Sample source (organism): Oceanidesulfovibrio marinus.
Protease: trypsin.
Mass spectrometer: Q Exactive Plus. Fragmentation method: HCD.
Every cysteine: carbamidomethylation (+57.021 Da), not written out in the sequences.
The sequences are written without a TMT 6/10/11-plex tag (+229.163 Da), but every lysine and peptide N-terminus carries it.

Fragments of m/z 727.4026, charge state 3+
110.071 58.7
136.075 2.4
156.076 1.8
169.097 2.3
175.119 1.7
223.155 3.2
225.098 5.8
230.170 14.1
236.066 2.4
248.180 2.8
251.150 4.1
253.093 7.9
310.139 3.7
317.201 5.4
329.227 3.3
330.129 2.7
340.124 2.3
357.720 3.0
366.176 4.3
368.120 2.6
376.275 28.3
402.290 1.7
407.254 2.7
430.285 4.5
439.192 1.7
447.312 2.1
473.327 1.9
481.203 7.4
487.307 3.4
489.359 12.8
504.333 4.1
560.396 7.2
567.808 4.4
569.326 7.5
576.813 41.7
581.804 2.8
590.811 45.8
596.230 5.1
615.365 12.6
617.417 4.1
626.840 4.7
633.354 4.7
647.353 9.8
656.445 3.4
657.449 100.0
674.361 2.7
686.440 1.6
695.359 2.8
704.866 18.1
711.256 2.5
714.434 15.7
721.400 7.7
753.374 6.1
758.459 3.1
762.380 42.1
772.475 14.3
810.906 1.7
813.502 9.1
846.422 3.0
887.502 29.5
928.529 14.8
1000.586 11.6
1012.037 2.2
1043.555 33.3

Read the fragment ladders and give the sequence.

Precursor: m/z 727.4026; charge: 3+; neutral mass: 2179.186 Da.

The y ladder begins at 19.018 (water plus a proton) and is read from the C-terminus:
y1 376.275: +357.257 = K(+229.16)
y2 489.359: +113.084 = L/I
y3 560.396: +71.037 = A
y4 657.449: +97.053 = P
y5 772.475: +115.026 = D
y6 887.502: +115.027 = D
y7 1000.586: +113.084 = L/I
Intact peptide (MH+) less the final y ion: 1179.61 = an unassigned stretch

From a start of one proton (1.007), the b ions read from the N-terminal end:
b1 317.201: +316.194 = S with the terminal +229.16
b2 430.285: +113.084 = L/I
b3 487.307: +57.022 = G
b4 615.365: +128.058 = Q
b5 714.434: +99.069 = V
b6 813.502: +99.068 = V
b7 928.529: +115.027 = D
b8 1043.555: +115.026 = D

The complement of y 1000.586 lies 137.06 from b 1043.555: H

The matched peptide reads SIGQVVDDHIDDPALK and has a calculated mass of 2179.189 Da. These steps cannot tell L from I.

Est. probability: 0.99
What each peak is: y4 at 657.45; imm. H at 110.07; b9 2+ at 590.81; b12 2+ at 762.38; b8 at 1043.56; y6 at 887.50; y1 at 376.28; b11 2+ at 704.87; b5 at 714.43; b7 at 928.53; y5 at 772.48; intact tag at 230.17; y2 at 489.36; b4 at 615.37; y7 at 1000.59; b10 2+ at 647.35; b6 at 813.50; int(DH) at 253.09; precursor-H2O 3+ at 721.40; y8 2+ at 569.33; int(DDHI) at 481.20; y3 at 560.40; b12-H2O 2+ at 753.37; int(DH-CO) at 225.10; b1 at 317.20; y9 2+ at 626.84; b2 at 430.29; int(DHI) at 366.18; int(HI) at 251.15; b3 at 487.31; y4 2+ at 329.23; int(HI-CO) at 223.16; b14 2+ at 846.42; b9-H2O 2+ at 581.80; int(VDD) at 330.13; int(DDH) at 368.12; int(PA) at 169.10; b13 2+ at 810.91; a2 at 402.29; a5 at 686.44